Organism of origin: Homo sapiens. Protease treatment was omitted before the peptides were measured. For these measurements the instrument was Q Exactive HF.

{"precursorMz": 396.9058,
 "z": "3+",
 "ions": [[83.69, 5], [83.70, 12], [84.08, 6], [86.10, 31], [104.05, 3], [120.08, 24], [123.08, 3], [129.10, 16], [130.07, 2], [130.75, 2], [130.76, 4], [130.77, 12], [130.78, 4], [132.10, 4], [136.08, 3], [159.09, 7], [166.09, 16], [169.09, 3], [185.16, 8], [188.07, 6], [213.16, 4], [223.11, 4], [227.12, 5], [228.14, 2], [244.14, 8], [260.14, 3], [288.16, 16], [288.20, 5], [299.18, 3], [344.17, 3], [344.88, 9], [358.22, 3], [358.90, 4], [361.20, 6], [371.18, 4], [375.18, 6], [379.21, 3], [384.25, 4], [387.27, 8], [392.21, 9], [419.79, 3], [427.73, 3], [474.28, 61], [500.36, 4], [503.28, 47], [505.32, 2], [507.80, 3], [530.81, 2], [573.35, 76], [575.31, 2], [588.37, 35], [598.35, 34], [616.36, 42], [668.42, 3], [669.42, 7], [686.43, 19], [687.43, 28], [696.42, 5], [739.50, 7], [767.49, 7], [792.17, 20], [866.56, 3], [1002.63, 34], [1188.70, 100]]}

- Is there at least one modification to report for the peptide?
  No, there is none to report.

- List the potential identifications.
  SRMKLVLRW (confidence 0.99)

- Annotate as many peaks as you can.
  1188.70 [parent], 573.35 [y4], 474.28 [y3], 503.28 [b4], 616.36 [b5], 588.37 [a5], 598.35 [b5-H2O], 86.10 [immonium L/I], 686.43 [y5], 185.16 [internal LV-CO], 244.14 [b2], 159.09 [immonium W], 375.18 [b3], 84.08 [immonium K-NH3], 361.20 [y2], 227.12 [b2-NH3], 213.16 [internal LV], 358.22 [b6++], 104.05 [immonium M], 260.14 [internal MK], 344.17 [y2-NH3]

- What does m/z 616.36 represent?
  Assignment for m/z 616.36: b5, i.e. the first 5 residues (SRMKL), charge 1+.